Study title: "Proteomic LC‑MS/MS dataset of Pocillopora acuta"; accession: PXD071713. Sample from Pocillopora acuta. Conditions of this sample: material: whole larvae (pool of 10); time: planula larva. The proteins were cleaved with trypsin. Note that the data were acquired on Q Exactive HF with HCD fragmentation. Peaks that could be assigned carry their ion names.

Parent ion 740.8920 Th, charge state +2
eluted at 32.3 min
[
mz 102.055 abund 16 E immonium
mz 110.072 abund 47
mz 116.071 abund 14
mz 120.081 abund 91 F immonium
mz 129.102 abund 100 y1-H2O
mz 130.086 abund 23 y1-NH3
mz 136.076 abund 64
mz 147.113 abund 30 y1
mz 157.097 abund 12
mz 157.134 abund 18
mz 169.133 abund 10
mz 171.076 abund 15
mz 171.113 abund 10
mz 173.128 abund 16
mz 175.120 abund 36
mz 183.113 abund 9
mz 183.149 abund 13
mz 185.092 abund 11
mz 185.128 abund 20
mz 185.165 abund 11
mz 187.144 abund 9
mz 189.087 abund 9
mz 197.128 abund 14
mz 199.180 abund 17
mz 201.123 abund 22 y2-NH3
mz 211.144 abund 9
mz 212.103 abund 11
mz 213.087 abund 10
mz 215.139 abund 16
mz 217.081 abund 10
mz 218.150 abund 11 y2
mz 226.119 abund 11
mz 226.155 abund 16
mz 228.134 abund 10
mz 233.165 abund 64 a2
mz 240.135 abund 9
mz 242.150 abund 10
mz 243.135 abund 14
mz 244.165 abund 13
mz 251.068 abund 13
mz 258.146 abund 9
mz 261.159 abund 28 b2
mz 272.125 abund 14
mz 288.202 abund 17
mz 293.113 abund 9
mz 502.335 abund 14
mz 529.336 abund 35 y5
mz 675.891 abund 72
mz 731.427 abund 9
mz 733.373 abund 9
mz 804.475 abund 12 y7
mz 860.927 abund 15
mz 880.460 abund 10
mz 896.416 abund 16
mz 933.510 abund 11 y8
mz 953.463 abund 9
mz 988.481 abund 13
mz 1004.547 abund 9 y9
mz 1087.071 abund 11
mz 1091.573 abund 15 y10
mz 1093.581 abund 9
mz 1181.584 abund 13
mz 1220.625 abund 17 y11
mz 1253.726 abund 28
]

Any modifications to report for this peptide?
No, there is none to report.

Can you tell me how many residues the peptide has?
Number of residues: 13.

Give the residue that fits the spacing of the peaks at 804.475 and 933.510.
Taking the difference yields 129.035, in agreement with glutamate (E), residue mass 129.043.

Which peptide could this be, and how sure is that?
  FLESAEFQPTIAK - fairly high

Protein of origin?
Serine/threonine protein phosphatase 2A regulatory subunit (pdam_00015457, A0A3M6T7S1, Pocillopora damicornis), residues 169 to 181 (not unique: other genes encoding it, 1).

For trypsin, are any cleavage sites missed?
Zero.

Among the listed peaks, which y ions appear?
y1, y2, y5, y7, y8, y9, y10 and y11.

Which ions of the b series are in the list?
b2.